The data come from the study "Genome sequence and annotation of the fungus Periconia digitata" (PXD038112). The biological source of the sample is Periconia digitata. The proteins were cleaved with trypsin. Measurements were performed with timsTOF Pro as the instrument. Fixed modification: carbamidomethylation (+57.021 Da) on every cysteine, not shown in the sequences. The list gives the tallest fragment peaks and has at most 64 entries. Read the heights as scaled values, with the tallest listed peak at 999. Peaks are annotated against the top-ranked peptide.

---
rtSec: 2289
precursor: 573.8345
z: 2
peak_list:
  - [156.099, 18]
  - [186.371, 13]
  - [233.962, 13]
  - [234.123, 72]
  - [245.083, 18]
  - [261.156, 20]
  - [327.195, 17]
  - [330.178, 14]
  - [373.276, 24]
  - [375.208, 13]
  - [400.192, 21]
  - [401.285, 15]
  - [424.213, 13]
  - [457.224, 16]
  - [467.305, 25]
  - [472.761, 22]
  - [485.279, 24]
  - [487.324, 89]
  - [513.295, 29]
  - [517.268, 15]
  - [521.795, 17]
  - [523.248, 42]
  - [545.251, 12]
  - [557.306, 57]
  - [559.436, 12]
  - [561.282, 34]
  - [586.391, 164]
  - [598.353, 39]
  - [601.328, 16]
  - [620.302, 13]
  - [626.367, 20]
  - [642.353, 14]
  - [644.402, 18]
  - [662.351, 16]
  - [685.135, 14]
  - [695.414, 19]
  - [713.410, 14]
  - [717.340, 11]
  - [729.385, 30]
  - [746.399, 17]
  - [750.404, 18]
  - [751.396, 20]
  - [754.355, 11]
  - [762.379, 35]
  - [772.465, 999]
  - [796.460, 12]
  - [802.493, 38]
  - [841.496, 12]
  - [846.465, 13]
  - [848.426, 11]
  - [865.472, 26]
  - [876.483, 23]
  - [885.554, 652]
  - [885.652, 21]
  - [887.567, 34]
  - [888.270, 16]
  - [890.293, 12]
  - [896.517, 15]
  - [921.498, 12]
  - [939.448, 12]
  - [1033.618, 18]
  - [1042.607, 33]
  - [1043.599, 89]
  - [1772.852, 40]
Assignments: 373.276 is y3, 487.324 is y4, 586.391 is y5, 772.465 is y6, 885.554 is y7, 375.208 is b3, 561.282 is b4, 234.123 is a2
Possible peptides:
- NFIWVNLIK	secure, 99%
PTMs: none | Molecular formula: C57H87N13O12 | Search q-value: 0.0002 | Protein match: Uncharacterized protein (PDIGIT_LOCUS11685, A0A9W4XS25) | Position in protein: 270-278 | Neutral mass: 1145.654 Da